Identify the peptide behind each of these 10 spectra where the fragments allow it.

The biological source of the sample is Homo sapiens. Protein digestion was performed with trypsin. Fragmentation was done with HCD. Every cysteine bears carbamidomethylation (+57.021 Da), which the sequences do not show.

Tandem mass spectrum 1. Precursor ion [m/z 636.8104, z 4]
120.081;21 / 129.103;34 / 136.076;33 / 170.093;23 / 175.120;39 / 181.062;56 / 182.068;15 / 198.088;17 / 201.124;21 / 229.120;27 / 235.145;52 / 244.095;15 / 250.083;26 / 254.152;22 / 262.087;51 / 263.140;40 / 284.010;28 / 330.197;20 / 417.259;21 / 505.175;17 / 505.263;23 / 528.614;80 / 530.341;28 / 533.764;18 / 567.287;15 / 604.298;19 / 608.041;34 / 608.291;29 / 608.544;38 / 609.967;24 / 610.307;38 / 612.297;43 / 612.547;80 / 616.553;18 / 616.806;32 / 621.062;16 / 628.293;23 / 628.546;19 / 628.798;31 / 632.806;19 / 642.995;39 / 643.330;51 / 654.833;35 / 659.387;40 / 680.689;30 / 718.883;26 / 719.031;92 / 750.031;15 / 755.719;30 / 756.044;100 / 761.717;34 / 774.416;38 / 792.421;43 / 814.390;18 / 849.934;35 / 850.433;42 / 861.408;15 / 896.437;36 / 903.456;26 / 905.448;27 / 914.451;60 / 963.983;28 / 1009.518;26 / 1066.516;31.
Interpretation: NM(ox)QDLVEDFKNKYEDEINKR (prob. 0.99)
Peak identities:
175.12 → y1
417.26 → y3
530.34 → y4
659.39 → y5
330.20 → y5(2+)
774.42 → y6
903.46 → y7
1066.52 → y8
533.76 → y8(2+)
654.83 → y10(2+)
718.88 → y11(2+)
792.42 → y12(2+)
528.61 → y12(3+)
849.93 → y13(2+)
914.45 → y14(2+)
609.97 → y14(3+)
963.98 → y15(2+)
643.00 → y15(3+)
680.69 → y16(3+)
719.03 → y17(3+)
761.72 → y18(3+)
262.09 → b2
505.18 → b4
905.45 → y14-H2O(2+)
198.09 → b2-CH4SO
201.12 → DL-CO internal
229.12 → DL internal
244.10 → QD internal
120.08 → imm. F
136.08 → imm. Y
643.33 → y15(3+)+i
850.43 → y13(2+)+i

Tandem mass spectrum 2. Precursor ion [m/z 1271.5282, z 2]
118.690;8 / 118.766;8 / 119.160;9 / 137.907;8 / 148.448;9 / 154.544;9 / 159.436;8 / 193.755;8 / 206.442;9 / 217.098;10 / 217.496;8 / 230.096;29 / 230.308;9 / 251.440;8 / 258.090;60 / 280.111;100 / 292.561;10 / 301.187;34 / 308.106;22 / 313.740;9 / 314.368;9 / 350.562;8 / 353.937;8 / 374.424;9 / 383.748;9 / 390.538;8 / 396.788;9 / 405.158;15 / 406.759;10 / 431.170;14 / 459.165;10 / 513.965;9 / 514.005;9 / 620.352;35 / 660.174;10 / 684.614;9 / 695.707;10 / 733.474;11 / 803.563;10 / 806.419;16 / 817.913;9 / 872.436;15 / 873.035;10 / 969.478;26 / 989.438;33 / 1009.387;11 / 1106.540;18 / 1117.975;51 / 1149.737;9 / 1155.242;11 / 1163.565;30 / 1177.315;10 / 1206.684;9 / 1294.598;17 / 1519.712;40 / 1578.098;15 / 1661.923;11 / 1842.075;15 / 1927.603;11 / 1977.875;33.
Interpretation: CFPCPSGGCPQMGHYADRYPGK (prob. 0.99)
Peak identities:
301.19 → y3
620.35 → y5
806.42 → y7
969.48 → y8
1106.54 → y9
1163.57 → y10
1294.60 → y11
1519.71 → y13
1977.88 → y18
989.44 → y18(2+)
1117.98 → y20(2+)
308.11 → b2
405.16 → b3
280.11 → a2
230.10 → PC-CO internal
258.09 → PC internal
459.17 → PSGGC internal

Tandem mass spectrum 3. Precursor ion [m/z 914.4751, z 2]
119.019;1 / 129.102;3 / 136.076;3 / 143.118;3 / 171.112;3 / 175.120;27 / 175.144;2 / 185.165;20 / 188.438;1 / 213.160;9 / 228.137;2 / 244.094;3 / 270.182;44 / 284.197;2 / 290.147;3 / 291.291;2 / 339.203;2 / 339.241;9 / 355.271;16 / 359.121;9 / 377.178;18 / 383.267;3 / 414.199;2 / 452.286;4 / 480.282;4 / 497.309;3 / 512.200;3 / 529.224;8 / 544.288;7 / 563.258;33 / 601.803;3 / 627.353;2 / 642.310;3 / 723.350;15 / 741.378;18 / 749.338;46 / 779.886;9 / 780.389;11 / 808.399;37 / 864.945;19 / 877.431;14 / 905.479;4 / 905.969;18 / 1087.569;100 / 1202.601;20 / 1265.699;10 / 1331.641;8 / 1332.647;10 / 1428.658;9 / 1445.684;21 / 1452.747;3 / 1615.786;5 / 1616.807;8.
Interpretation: VLGLNEDPLKWWSDR (prob. 0.99)
Peak identities:
175.12 → y1
290.15 → y2
377.18 → y3
563.26 → y4
749.34 → y5
877.43 → y6
1087.57 → y8
544.29 → y8(2+)
1202.60 → y9
601.80 → y9(2+)
1331.64 → y10
1445.68 → y11
723.35 → y11(2+)
779.89 → y12(2+)
1615.79 → y13
808.40 → y13(2+)
864.95 → y14(2+)
213.16 → b2
270.18 → b3
383.27 → b4
497.31 → b5
741.38 → b7
1265.70 → b11
1428.66 → y11-NH3
480.28 → b5-NH3
185.17 → a2
355.27 → a4
905.48 → precursor-H2O(2+)
905.97 → precursor-NH3(2+)
143.12 → LG-CO internal
171.11 → LG internal
244.09 → NE internal
284.20 → LGL internal
339.24 → PLK internal
359.12 → NED internal
414.20 → GLNE internal
780.39 → y12(2+)+i
1332.65 → y10+i

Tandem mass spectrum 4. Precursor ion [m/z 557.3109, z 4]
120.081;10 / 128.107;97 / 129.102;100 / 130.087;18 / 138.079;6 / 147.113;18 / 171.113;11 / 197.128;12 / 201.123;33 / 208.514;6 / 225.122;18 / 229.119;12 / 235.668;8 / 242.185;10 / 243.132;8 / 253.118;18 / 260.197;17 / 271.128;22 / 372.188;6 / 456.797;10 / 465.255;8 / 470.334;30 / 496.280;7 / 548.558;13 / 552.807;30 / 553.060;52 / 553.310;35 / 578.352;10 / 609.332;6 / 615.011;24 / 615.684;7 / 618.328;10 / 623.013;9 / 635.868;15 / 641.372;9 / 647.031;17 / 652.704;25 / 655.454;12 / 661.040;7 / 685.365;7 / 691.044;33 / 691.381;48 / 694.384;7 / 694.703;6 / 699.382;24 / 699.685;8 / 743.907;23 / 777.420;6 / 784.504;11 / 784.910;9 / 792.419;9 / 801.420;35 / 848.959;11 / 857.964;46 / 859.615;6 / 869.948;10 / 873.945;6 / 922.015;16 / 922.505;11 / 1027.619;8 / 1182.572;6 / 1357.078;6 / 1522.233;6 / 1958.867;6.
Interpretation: (ac)-LDIKLDSEDKDKEGKPLLK (prob. 0.99)
Peak identities:
147.11 → y1
260.20 → y2
470.33 → y4
235.67 → y4(2+)
655.45 → y6
784.50 → y7
456.80 → y8(2+)
1027.62 → y9
578.35 → y10(2+)
635.87 → y11(2+)
743.91 → y13(2+)
496.28 → y13(3+)
801.42 → y14(2+)
857.96 → y15(2+)
922.02 → y16(2+)
615.01 → y16(3+)
652.70 → y17(3+)
691.04 → y18(3+)
271.13 → b2
129.10 → y1-H2O
130.09 → y1-NH3
242.19 → y2-H2O
691.38 → y12-H2O(2+)
792.42 → y14-H2O(2+)
848.96 → y15-H2O(2+)
253.12 → b2-H2O
1182.57 → b10-NH3
869.95 → b15-H2O(2+)
128.11 → a1
243.13 → a2
552.81 → precursor-H2O(4+)
553.06 → precursor-NH3(4+)
201.12 → DI-CO internal
229.12 → DI internal
553.31 → precursor-NH3(4+)+i

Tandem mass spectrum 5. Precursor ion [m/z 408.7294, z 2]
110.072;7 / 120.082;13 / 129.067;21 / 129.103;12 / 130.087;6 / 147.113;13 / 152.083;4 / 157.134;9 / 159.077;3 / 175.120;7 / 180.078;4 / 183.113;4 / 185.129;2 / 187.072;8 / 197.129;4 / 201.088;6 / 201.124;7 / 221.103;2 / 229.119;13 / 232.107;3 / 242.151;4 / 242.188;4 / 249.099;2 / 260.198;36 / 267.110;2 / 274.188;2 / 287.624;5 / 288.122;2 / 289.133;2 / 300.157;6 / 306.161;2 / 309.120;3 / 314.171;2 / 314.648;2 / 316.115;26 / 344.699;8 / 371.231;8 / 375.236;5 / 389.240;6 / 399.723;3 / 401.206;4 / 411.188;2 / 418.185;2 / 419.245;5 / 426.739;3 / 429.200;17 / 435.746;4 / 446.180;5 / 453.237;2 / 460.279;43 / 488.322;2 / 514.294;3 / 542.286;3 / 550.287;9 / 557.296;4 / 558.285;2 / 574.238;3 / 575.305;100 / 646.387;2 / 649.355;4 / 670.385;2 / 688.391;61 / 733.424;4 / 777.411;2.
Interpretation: GALDAELK (prob. 0.99)
Peak identities:
147.11 → y1
260.20 → y2
389.24 → y3
460.28 → y4
575.31 → y5
688.39 → y6
344.70 → y6(2+)
129.07 → b2
242.15 → b3
129.10 → y1-H2O
130.09 → y1-NH3
242.19 → y2-H2O
371.23 → y3-H2O
557.30 → y5-H2O
558.29 → y5-NH3
670.39 → y6-H2O
399.72 → precursor-H2O(2+)
157.13 → AL-CO internal
159.08 → DA-CO internal
185.13 → AL internal
187.07 → DA internal
201.09 → AE internal
201.12 → LD-CO internal
229.12 → LD internal
300.16 → ALD internal
314.17 → AEL internal
316.12 → DAE internal
429.20 → LDAE internal

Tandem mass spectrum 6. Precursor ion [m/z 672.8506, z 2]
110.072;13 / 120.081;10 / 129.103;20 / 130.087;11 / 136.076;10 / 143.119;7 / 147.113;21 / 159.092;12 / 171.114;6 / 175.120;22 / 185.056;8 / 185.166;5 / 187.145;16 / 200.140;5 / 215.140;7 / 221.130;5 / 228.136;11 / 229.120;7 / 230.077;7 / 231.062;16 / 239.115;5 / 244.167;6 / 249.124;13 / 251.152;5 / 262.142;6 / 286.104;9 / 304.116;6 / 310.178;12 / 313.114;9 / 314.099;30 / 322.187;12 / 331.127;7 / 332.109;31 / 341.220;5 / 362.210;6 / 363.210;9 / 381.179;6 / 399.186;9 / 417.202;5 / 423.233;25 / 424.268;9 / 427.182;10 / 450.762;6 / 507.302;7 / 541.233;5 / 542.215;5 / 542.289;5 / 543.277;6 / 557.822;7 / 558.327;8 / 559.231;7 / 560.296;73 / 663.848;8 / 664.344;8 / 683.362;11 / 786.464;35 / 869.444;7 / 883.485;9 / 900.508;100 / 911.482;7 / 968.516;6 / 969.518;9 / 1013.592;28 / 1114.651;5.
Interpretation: DN(deam)TINLIHTFR (prob. 0.99)
Peak identities:
175.12 → y1
322.19 → y2
423.23 → y3
560.30 → y4
786.46 → y6
900.51 → y7
450.76 → y7(2+)
1013.59 → y8
507.30 → y8(2+)
1114.65 → y9
557.82 → y9(2+)
231.06 → b2
332.11 → b3
559.23 → b5
542.29 → y4-H2O
883.49 → y7-NH3
314.10 → b3-H2O
427.18 → b4-H2O
541.23 → b5-H2O
542.22 → b5-NH3
304.12 → a3
663.85 → precursor-H2O(2+)
664.34 → precursor-NH3(2+)
187.15 → TI-CO internal
200.14 → IN-CO internal
215.14 → TI internal
221.13 → TF-CO internal
228.14 → IN internal
239.12 → HT internal
249.12 → TF internal
251.15 → IH internal
341.22 → INL internal
110.07 → imm. H
120.08 → imm. F
558.33 → y9(2+)+i

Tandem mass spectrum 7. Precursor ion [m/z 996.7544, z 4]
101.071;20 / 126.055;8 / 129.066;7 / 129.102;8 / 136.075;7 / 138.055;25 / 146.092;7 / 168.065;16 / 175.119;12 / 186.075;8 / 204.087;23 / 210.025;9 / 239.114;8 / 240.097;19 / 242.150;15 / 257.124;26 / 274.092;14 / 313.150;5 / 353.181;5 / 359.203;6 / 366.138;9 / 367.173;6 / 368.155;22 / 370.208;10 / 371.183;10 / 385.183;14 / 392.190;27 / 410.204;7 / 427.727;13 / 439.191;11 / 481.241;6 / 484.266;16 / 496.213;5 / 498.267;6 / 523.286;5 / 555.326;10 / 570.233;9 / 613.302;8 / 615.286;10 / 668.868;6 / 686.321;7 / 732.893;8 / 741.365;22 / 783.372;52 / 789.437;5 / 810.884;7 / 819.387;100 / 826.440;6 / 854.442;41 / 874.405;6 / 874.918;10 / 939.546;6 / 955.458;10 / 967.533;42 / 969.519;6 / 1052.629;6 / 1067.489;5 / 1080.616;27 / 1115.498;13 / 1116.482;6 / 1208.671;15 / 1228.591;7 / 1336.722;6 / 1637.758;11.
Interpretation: RAQQEQLLLQKQLQQQQQQ(deam)PPSQLCTAPASSHER (prob. 0.15); or RAQQEQLLLQKQLQ(deam)QQQQQPPSQLCTAPASSHER (prob. 0.10); or RAQQEQLLLQKQLQQ(deam)QQQQPPSQLCTAPASSHER (prob. 0.10); or RAQQEQLLLQKQLQQQ(deam)QQQPPSQLCTAPASSHER (prob. 0.10)
Peak identities (top candidate):
175.12 → y1
615.29 → y5
686.32 → y6
783.37 → y7
392.19 → y7(2+)
955.46 → y9
1115.50 → y10
1228.59 → y11
1637.76 → y15
819.39 → y15(2+)
484.27 → b4
613.30 → b5
741.37 → b6
371.18 → b6(2+)
854.44 → b7
427.73 → b7(2+)
967.53 → b8
1080.62 → b9
1208.67 → b10
810.88 → y15-NH3(2+)
1067.49 → y19-NH3(2+)
242.15 → QL internal
257.12 → QQ internal
313.15 → PSQ internal
370.21 → QLQ internal
385.18 → QQQ internal
410.20 → PPSQ internal
498.27 → QLQQ internal
523.29 → PPSQL internal
101.07 → imm. Q

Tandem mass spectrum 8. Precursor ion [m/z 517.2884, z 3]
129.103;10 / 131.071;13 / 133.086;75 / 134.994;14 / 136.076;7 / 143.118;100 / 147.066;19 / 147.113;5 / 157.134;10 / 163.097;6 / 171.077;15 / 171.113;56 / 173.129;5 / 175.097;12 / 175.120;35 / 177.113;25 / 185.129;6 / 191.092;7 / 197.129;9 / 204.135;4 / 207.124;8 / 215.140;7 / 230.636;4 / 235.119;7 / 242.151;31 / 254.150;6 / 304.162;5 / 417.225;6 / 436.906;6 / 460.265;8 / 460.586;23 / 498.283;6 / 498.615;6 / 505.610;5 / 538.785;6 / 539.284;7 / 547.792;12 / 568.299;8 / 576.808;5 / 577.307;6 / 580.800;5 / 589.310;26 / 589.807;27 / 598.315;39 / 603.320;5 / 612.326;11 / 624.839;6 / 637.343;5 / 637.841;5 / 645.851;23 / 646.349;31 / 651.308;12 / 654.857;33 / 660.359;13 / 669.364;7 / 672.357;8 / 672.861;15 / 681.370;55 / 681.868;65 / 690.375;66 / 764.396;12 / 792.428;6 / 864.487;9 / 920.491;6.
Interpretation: GLALTYSLRDRER (prob. 0.99)
Peak identities:
175.12 → y1
304.16 → y2
460.27 → y3
230.64 → y3(2+)
547.79 → y8(2+)
598.32 → y9(2+)
654.86 → y10(2+)
436.91 → y10(3+)
690.38 → y11(2+)
460.59 → y11(3+)
498.28 → y12(3+)
171.11 → b2
242.15 → b3
538.79 → y8-H2O(2+)
589.31 → y9-H2O(2+)
589.81 → y9-NH3(2+)
645.85 → y10-H2O(2+)
646.35 → y10-NH3(2+)
681.37 → y11-H2O(2+)
681.87 → y11-NH3(2+)
143.12 → a2
157.13 → LA-CO internal
185.13 → LA internal
197.13 → LT-H2O internal
215.14 → LT internal
136.08 → imm. Y
498.62 → y12(3+)+i
539.28 → y8-H2O(2+)+i

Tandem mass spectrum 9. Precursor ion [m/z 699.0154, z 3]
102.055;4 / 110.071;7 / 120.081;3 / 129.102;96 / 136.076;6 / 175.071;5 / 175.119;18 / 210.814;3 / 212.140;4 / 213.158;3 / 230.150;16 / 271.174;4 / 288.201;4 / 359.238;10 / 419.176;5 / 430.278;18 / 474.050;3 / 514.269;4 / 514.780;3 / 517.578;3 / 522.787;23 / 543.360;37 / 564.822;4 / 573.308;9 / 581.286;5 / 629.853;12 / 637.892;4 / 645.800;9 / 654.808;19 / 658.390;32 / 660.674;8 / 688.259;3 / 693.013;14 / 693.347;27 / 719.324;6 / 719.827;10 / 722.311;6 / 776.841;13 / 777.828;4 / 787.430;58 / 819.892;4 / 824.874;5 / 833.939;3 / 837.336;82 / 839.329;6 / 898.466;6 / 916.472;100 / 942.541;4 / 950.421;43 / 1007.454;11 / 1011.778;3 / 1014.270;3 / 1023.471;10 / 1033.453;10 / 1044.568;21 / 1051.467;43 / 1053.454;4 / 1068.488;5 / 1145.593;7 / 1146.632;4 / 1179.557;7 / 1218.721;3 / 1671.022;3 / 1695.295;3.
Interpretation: DSSREFDLTKEEDLAALR (prob. 0.99)
Peak identities:
175.12 → y1
288.20 → y2
359.24 → y3
430.28 → y4
543.36 → y5
658.39 → y6
787.43 → y7
916.47 → y8
1044.57 → y9
522.79 → y9(2+)
573.31 → y10(2+)
629.85 → y11(2+)
660.67 → y17(3+)
722.31 → b6
837.34 → b7
419.18 → b7(2+)
950.42 → b8
1051.47 → b9
1179.56 → b10
654.81 → b11(2+)
719.32 → b12(2+)
776.84 → b13(2+)
271.17 → y2-NH3
898.47 → y8-H2O
514.27 → y9-NH3(2+)
1033.45 → b9-H2O
581.29 → b10-H2O(2+)
645.80 → b11-H2O(2+)
824.87 → b14-NH3(2+)
175.07 → a2
1023.47 → a9
693.01 → precursor-H2O(3+)
212.14 → TK-H2O internal
230.15 → TK internal
102.06 → imm. E
120.08 → imm. F
693.35 → precursor-H2O(3+)+i
719.83 → b12(2+)+i

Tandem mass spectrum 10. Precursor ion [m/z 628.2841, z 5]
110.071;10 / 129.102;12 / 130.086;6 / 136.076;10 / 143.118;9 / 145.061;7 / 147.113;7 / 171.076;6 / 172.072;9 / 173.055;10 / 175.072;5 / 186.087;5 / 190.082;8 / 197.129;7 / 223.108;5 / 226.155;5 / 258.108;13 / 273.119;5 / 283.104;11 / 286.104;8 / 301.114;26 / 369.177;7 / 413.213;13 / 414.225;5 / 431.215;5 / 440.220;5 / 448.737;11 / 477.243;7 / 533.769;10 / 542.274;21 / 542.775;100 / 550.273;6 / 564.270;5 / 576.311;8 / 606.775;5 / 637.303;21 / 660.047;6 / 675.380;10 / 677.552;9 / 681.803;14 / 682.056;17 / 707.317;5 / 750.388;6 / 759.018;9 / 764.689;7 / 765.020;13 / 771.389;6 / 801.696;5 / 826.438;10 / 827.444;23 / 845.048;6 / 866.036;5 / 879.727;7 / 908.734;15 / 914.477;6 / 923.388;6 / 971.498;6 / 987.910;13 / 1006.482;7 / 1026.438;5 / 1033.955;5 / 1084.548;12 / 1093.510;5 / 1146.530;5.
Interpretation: N(deam)GQISSEEPKQEEEREQGSDEISHHEK (prob. 0.85); or NGQ(deam)ISSEEPKQEEEREQGSDEISHHEK (prob. 0.05)
Peak identities (top candidate):
147.11 → y1
413.21 → y3
550.27 → y4
637.30 → y5
750.39 → y6
440.22 → y7(2+)
1033.96 → y17(2+)
1146.53 → y19(2+)
764.69 → y19(3+)
879.73 → y22(3+)
908.73 → y23(3+)
173.06 → b2
301.11 → b3
129.10 → y1-H2O
130.09 → y1-NH3
431.22 → y7-H2O(2+)
283.10 → b3-H2O
145.06 → a2
273.12 → a3
110.07 → imm. H
765.02 → y19(3+)+i